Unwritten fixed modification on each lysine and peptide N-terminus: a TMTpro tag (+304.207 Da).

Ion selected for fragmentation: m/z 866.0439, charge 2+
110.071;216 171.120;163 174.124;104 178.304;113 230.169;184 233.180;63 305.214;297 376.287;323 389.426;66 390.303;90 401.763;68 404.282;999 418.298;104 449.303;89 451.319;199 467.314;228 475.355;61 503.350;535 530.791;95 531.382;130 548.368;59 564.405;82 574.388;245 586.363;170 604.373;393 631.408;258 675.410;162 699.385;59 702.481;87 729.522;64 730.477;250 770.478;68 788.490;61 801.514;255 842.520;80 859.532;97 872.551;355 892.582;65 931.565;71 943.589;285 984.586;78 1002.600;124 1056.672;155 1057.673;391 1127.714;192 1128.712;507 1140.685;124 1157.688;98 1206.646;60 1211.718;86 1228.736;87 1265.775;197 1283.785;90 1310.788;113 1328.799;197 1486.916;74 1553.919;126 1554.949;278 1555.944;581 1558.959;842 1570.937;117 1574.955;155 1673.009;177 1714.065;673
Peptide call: VVAGVATALGHK [90%] or VVAGVAATLGHK [10%]
The peaks leave doubt about the order of one residue pair.
Modifications: only the fixed ones; Chemical formula: C66[13C]14H137N17[15N]4O20; Mass error: +1.9 ppm; Intensity explained: 31%; Bond coverage: 7 of 11; Source protein: Beta-globin (Hbbt1, A8DUP7); Taxon: Mus musculus; Neutral mass: 1730.073 Da; Residues whose order the peaks leave open: T7-H11
Marked peaks, assuming the first:
| m/z | ion |
|---|---|
| 451.32 | y1 |
| 1157.69 | y9 |
| 1228.74 | y10 |
| 404.28 | b1 |
| 503.35 | b2 |
| 574.39 | b3 |
| 631.41 | b4 |
| 730.48 | b5 |
| 801.51 | b6 |
| 984.59 | y7-NH3 |
| 376.29 | a1 |
| 475.36 | a2 |
| 702.48 | a5 |
| 110.07 | imm. H |
| 305.21 | cleaved tag |

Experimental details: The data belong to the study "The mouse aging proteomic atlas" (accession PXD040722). The material is from Mus musculus. Conditions of this sample: strain: C57BL/6J; genotype: wild type; mixed in run: ages 6, 15, 24 and 30 months. The proteins had been digested by trypsin. The peptides were measured on Orbitrap Fusion Lumos.